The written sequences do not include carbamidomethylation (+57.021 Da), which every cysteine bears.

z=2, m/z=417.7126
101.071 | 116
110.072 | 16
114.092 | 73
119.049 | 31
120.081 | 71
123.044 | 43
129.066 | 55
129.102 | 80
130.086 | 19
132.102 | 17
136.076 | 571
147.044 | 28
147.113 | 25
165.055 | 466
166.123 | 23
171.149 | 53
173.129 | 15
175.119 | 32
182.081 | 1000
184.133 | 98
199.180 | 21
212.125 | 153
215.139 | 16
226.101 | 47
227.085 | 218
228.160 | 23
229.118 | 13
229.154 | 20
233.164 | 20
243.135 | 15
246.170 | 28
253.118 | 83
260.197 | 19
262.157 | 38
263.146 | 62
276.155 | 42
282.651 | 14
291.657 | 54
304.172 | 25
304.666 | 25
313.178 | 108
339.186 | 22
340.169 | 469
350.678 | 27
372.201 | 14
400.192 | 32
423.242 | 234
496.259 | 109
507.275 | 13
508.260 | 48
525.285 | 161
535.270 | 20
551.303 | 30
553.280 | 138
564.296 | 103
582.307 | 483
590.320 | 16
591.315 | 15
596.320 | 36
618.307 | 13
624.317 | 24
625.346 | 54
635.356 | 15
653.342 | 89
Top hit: no reliable match
Precursor neutral mass: 833.411 Da

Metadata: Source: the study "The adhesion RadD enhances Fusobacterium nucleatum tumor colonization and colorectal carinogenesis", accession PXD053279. The sample was prepared from Homo sapiens. Sample details: strain: HCT116 (prey membrane proteins); material: streptavidin pull-down eluate; genotype: radD deletion F. nucleatum bait; treatment: bait: biotinylated F. nucleatum membrane proteins. The digest was prepared with trypsin. Acquisition: HCD on Q Exactive HF.